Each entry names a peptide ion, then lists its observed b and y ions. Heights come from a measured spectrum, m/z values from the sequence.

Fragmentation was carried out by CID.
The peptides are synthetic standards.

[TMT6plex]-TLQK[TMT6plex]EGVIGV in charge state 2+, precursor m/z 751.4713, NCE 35
-----
331.218 <3%> <b1+>
444.302 <3%> <b2+>
529.824 <18%> <y8++>
558.345 <27%> <b6++>
572.361 <4%> <b3+>
573.324 <1%> <y6+>
586.366 <3%> <y9++>
607.879 <100%> <b7++>
664.421 <96%> <b8++>
692.932 <42%> <b9++>
929.618 <3%> <b4+>
930.582 <6%> <y7+>
1058.661 <5%> <b5+>
1171.725 <5%> <y9+>
1214.751 <2%> <b7+>
1327.835 <1%> <b8+>
-----

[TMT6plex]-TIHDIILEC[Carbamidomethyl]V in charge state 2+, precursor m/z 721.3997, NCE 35
-----
278.117 <12%> <y2+>
405.240 <11%> <b5++>
407.159 <5%> <y3+>
444.302 <1%> <b2+>
461.782 <23%> <b6++>
518.324 <16%> <b7++>
520.244 <9%> <y4+>
556.294 <3%> <y9++>
581.361 <3%> <b3+>
582.845 <47%> <b8++>
633.328 <6%> <y5+>
662.860 <100%> <b9++>
696.388 <5%> <b4+>
746.412 <1%> <y6+>
809.472 <15%> <b5+>
922.556 <30%> <b6+>
998.498 <1%> <y8+>
1035.640 <22%> <b7+>
1164.683 <22%> <b8+>
-----

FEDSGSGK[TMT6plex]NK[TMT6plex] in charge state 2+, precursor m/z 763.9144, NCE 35
-----
376.276 <6%> <y1+>
490.319 <4%> <y2+>
496.319 <3%> <y5++>
524.829 <6%> <y6++>
568.345 <100%> <y7++>
623.231 <2%> <b6+>
625.859 <29%> <y8++>
690.380 <4%> <y9++>
847.577 <1%> <y3+>
904.598 <3%> <y4+>
991.630 <2%> <y5+>
1037.510 <2%> <b8+>
1048.651 <2%> <y6+>
1151.553 <4%> <b9+>
1250.710 <1%> <y8+>
-----

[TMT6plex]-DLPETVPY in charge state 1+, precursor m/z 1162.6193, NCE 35
-----
345.197 <3%> <b1+>
458.281 <11%> <b2+>
555.334 <1%> <b3+>
684.377 <11%> <b4+>
705.345 <2%> <y6+>
785.424 <37%> <b5+>
884.493 <100%> <b6+>
981.545 <2%> <b7+>
-----

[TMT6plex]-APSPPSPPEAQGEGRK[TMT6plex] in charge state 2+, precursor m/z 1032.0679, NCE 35
-----
301.207 <8%> <b1+>
376.276 <8%> <y1+>
398.260 <1%> <b2+>
485.292 <23%> <b3+>
552.304 <3%> <y8++>
589.398 <28%> <y3+>
649.357 <13%> <y10++>
692.873 <3%> <y11++>
718.441 <3%> <y4+>
741.399 <6%> <y12++>
766.430 <27%> <b6+>
775.462 <11%> <y5+>
789.925 <100%> <y13++>
833.442 <8%> <y14++>
844.434 <14%> <b15++>
863.482 <1%> <b7+>
881.968 <92%> <y15++>
903.521 <6%> <y6+>
960.535 <7%> <b8+>
974.558 <31%> <y7+>
1089.578 <14%> <b9+>
1103.601 <1%> <y8+>
1160.615 <6%> <b10+>
1200.653 <7%> <y9+>
1288.673 <4%> <b11+>
1297.706 <55%> <y10+>
1345.695 <3%> <b12+>
1384.738 <7%> <y11+>
1474.738 <18%> <b13+>
1481.791 <13%> <y12+>
1531.759 <1%> <b14+>
1578.844 <39%> <y13+>
1665.876 <4%> <y14+>
1687.860 <10%> <b15+>
1762.929 <56%> <y15+>
-----

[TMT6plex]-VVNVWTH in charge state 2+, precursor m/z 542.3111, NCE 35
-----
156.077 <14%> <y1+>
257.124 <28%> <y2+>
329.239 <7%> <b1+>
428.307 <9%> <b2+>
443.204 <12%> <y3+>
641.418 <55%> <b4+>
656.315 <2%> <y5+>
755.383 <5%> <y6+>
827.498 <66%> <b5+>
928.545 <100%> <b6+>
-----

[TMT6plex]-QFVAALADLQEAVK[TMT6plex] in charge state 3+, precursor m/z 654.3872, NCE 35
-----
358.229 <1%> <b1+>
376.276 <100%> <y1+>
402.245 <4%> <y5++>
458.787 <3%> <y6++>
475.344 <47%> <y2+>
505.297 <3%> <b2+>
516.300 <1%> <y7++>
546.381 <29%> <y3+>
551.819 <1%> <y8++>
604.366 <7%> <b3+>
608.361 <3%> <y9++>
643.880 <10%> <y10++>
675.403 <16%> <b4+>
728.932 <1%> <y12++>
746.440 <7%> <b5+>
803.482 <9%> <y5+>
859.524 <11%> <b6+>
916.567 <3%> <y6+>
930.561 <7%> <b7+>
1031.593 <1%> <y7+>
1045.588 <10%> <b8+>
1158.672 <10%> <b9+>
-----

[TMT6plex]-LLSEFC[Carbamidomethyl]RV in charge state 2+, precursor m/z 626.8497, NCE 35
-----
274.187 <2%> <y2+>
343.254 <30%> <b1+>
399.184 <7%> <y6++>
434.218 <4%> <y3+>
456.338 <21%> <b2+>
543.370 <14%> <b3+>
568.310 <100%> <b7++>
581.286 <76%> <y4+>
672.413 <61%> <b4+>
710.329 <4%> <y5+>
797.361 <29%> <y6+>
819.481 <37%> <b5+>
910.445 <40%> <y7+>
979.512 <17%> <b6+>
-----

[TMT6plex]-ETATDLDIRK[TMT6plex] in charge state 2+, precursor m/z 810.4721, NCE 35
-----
359.213 <5%> <b1+>
376.276 <12%> <y1+>
437.290 <3%> <y5++>
460.260 <3%> <b2+>
531.298 <3%> <b3+>
532.377 <2%> <y2+>
622.838 <4%> <b9++>
631.369 <12%> <y9++>
632.345 <2%> <b4+>
645.461 <100%> <y3+>
747.372 <35%> <b5+>
760.488 <5%> <y4+>
860.456 <3%> <b6+>
873.572 <21%> <y5+>
975.483 <81%> <b7+>
988.599 <2%> <y6+>
1088.567 <2%> <b8+>
1089.646 <4%> <y7+>
1160.684 <2%> <y8+>
1244.668 <6%> <b9+>
1261.731 <6%> <y9+>
-----

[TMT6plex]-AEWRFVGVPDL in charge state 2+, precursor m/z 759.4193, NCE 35
-----
301.207 <2%> <b1+>
344.182 <8%> <y3+>
430.250 <8%> <b2+>
451.758 <1%> <y8++>
460.253 <2%> <b5++>
509.787 <3%> <b6++>
538.298 <11%> <b7++>
587.832 <23%> <b8++>
616.329 <1%> <b3+>
636.359 <5%> <b9++>
693.872 <100%> <b10++>
772.430 <1%> <b4+>
902.509 <3%> <y8+>
1018.567 <2%> <b6+>
1075.589 <4%> <b7+>
1088.589 <8%> <y9+>
1174.657 <19%> <b8+>
1217.631 <2%> <y10+>
-----

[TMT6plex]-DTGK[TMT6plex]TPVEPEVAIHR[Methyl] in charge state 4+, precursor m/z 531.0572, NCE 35
-----
189.135 <2%> <y1+>
220.142 <1%> <y3++>
255.661 <2%> <y4++>
305.195 <7%> <y5++>
326.194 <17%> <y2+>
345.197 <1%> <b1+>
418.243 <76%> <y7++>
421.235 <1%> <y11+++>
430.766 <4%> <b4++>
439.278 <16%> <y3+>
481.290 <29%> <b5++>
482.764 <4%> <y8++>
503.266 <1%> <b3+>
510.315 <75%> <y4+>
579.350 <45%> <b7++>
580.825 <6%> <y10++>
609.383 <19%> <y5+>
643.871 <100%> <b8++>
645.031 <100%> <b14+++>
738.426 <5%> <y6+>
756.919 <56%> <b10++>
806.453 <8%> <b11++>
835.478 <16%> <y7+>
841.972 <4%> <b12++>
898.514 <2%> <b13++>
964.521 <1%> <y8+>
-----

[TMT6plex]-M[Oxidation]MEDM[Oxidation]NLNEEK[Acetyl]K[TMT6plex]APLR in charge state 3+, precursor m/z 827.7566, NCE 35
-----
288.203 <2%> <y2+>
377.206 <5%> <b1+>
385.256 <13%> <y3+>
407.279 <4%> <y5++>
456.293 <12%> <y4+>
492.332 <40%> <y6++>
508.246 <4%> <b2+>
556.853 <55%> <y7++>
621.374 <19%> <y8++>
637.289 <11%> <b3+>
678.396 <18%> <y9++>
734.938 <13%> <y10++>
752.316 <63%> <b4+>
791.959 <38%> <y11++>
813.551 <13%> <y5+>
834.859 <16%> <b11++>
865.477 <100%> <y12++>
899.351 <4%> <b5+>
922.991 <20%> <y13++>
983.656 <11%> <y6+>
987.512 <12%> <y14++>
1013.394 <24%> <b6+>
1049.007 <29%> <b13++>
1053.032 <11%> <y15++>
1097.533 <4%> <b14++>
1112.699 <9%> <y7+>
1126.478 <24%> <b7+>
1154.075 <34%> <b15++>
1240.521 <4%> <b8+>
1241.741 <7%> <y8+>
1355.784 <6%> <y9+>
1369.564 <4%> <b9+>
1498.606 <24%> <b10+>
1582.911 <1%> <y11+>
1668.712 <1%> <b11+>
-----

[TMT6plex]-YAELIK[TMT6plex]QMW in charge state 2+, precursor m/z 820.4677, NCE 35
-----
393.234 <12%> <b1+>
464.196 <11%> <y3+>
588.836 <39%> <y7++>
593.313 <32%> <b3+>
652.903 <100%> <b7++>
706.397 <39%> <b4+>
718.423 <64%> <b8++>
934.538 <17%> <y5+>
1047.622 <20%> <y6+>
1176.665 <18%> <y7+>
1247.702 <20%> <y8+>
1304.798 <2%> <b7+>
-----

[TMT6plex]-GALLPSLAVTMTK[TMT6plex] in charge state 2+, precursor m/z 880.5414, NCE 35
-----
287.192 <3%> <b1+>
358.229 <14%> <b2+>
376.276 <5%> <y1+>
471.313 <38%> <b3+>
477.323 <6%> <y2+>
584.397 <56%> <b4+>
608.364 <6%> <y3+>
709.412 <13%> <y4+>
768.482 <4%> <b6+>
808.480 <7%> <y5+>
952.603 <7%> <b8+>
992.601 <3%> <y7+>
1051.671 <7%> <b9+>
1079.633 <4%> <y8+>
1152.719 <3%> <b10+>
1176.686 <100%> <y9+>
1283.760 <2%> <b11+>
1289.770 <12%> <y10+>
1384.807 <4%> <b12+>
1402.854 <6%> <y11+>
1473.891 <1%> <y12+>
-----